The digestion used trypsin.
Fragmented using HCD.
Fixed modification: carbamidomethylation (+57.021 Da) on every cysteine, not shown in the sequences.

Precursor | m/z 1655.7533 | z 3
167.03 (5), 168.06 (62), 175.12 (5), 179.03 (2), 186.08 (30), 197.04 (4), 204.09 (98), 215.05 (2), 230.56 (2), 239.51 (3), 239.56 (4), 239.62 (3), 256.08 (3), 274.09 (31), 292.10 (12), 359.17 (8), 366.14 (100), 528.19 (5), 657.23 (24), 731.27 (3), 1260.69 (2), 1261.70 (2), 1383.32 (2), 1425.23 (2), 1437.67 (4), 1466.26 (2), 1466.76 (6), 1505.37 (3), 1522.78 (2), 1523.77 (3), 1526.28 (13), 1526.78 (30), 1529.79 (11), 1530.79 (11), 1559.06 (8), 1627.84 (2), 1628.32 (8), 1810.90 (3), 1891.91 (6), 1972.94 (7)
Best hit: no confident match